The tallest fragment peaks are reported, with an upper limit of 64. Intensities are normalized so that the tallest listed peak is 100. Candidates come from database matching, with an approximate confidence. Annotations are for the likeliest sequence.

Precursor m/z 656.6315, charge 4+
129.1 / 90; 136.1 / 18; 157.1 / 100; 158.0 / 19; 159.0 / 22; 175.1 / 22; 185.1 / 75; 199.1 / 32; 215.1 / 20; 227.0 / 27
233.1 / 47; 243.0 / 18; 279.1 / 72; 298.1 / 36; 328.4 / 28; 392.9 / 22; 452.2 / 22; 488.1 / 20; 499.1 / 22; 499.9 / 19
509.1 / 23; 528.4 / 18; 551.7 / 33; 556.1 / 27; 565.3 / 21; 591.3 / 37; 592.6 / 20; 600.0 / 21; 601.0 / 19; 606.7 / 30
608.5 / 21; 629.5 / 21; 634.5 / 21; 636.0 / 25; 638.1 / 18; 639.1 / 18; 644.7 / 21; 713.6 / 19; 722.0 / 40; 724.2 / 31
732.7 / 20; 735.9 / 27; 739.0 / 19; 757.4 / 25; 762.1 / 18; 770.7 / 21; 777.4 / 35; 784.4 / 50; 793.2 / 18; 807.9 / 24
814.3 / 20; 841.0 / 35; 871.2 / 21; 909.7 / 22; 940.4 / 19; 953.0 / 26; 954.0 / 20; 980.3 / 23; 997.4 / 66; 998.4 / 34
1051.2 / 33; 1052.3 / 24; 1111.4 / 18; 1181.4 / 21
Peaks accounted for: 175.1 is y1 +R; 488.1 is y4 +VLT; 784.4 is y7 +KPA; 940.4 is y9 +GV; 997.4 is y10 +G; 591.3 is y12++ +AL; 777.4 is y15++ +ELE; 841.0 is y17++ +AG; 909.7 is y18++ +H; 606.7 is y18+++; 953.0 is y19++ +S; 185.1 is b2 +AL; 298.1 is b3 +L; 722.0 is b13++; 757.4 is b14++ +A; 871.2 is b17++ +LGG; 565.3 is b5-NH3; 157.1 is a2 or y1-H2O; 998.4 is y10 isotope
Peptide candidates:
  ALLLK[Carbamyl]HSHAGELEALGGVKPAVLTR [fairly confident, 85%]
Mods: carbamylation on K5 | Chemical formula: C117H199N35O33 | Precursor error: -0.0 ppm | Intensity explained: 38% | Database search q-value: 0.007 | Organism: Homo sapiens | Observed mass: 2622.497 Da | Order not shown by the fragments: A1-L2, L4-H6, A9-G10, E11-E13, K19-A21, V22-T24

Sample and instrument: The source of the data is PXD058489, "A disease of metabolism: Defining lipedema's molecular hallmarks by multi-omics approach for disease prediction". Organism: Homo sapiens. Recorded for this sample: run type: fraction series; material: subcutaneous adipose tissue; fraction: gel slice 1. Enzyme: trypsin. MS used: Orbitrap Fusion Lumos. Fragment tolerance: 0.5 m/z.